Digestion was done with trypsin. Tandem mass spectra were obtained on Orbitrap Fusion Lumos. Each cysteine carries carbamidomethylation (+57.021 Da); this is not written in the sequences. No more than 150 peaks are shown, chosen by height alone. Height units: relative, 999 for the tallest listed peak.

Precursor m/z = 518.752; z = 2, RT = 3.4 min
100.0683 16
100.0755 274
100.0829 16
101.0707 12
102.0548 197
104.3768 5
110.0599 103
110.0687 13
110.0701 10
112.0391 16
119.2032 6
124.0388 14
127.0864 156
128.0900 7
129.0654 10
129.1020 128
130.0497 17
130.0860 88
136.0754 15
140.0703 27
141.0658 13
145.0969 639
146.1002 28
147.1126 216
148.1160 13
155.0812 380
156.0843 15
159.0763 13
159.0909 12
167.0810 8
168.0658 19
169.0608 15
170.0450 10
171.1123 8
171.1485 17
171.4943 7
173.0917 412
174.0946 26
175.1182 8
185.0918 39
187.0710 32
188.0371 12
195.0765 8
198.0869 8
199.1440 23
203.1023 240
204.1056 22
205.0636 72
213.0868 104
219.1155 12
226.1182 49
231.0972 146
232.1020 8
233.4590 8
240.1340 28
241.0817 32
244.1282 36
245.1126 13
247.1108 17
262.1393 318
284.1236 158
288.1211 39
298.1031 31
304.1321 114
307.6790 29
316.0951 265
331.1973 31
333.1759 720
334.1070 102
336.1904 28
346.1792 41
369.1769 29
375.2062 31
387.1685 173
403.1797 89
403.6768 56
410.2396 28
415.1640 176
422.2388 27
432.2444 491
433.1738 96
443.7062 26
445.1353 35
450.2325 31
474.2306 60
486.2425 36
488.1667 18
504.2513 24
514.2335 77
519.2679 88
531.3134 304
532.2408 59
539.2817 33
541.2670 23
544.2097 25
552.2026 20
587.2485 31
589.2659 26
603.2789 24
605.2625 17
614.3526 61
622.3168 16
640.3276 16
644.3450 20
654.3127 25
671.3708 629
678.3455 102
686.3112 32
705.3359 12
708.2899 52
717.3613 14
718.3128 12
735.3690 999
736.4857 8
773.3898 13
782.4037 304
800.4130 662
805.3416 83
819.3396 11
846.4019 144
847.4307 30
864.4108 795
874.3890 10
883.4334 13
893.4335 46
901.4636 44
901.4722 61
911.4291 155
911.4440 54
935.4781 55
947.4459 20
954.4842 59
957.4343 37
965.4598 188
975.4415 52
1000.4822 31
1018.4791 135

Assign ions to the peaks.
735.3690 = y7, 864.4108 = y8, 333.1759 = y3, 800.4130 = y8-64, 145.0969 = a2, 671.3708 = y7-64, 432.2444 = y4, 173.0917 = b2, 155.0812 = b2-18, 262.1393 = y2, 531.3134 = y5, 316.0951 = int(EGM[Oxidation]-18), 203.1023 = int(TE-28), 147.1126 = y1, 102.0548 = immonium E, 965.4598 = y9, 284.1236 = b3-18, 231.0972 = int(TE), 846.4019 = y8-18, 129.1020 = y1-18, 304.1321 = int(GM[Oxidation]V), 213.0868 = int(TE-18), 678.3455 = y6, 334.1070 = int(EGM[Oxidation]), 433.1738 = int(EGM[Oxidation]V), 130.0860 = y1-17, 205.0636 = int(GM[Oxidation]), 614.3526 = y6-64, 474.2306 = y9-18^2, 901.4636 = y9-64, 346.1792 = int(M[Oxidation]VV), 288.1211 = int(TEG), 244.1282 = y2-18, 686.3112 = b7-18, 187.0710 = int(EG), 587.2485 = b6-18, 146.1002 = a2 M+1, 174.0946 = b2 M+1, 199.1440 = int(VV), 204.1056 = int(TE-28) M+1, 947.4459 = y9-18, 247.1108 = int(M[Oxidation]V), 605.2625 = b6, 171.1485 = int(VV-28), 640.3276 = b7-64, 169.0608 = int(EG-18), 156.0843 = b2-18 M+1, 717.3613 = y7-18, 245.1126 = y2-17, 159.0763 = int(EG-28), 148.1160 = y1 M+1, 219.1155 = int(M[Oxidation]V-28), 232.1020 = int(TE) M+1, 171.1123 = int(VA)

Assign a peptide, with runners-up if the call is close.
ATEGM[Oxidation]VVADK
Probability: 99%

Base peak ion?
For m/z 735.3690, the assignment is y7: the last 7 residues (GMVVADK), charge 1+.

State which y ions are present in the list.
y1, y2, y3, y4, y5, y6, y7, y8 and y9.

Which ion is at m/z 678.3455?
The peak at m/z 678.3455 is the ion y6, which here means the last 6 residues (MVVADK), charge 1+.

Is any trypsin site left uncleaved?
No missed sites.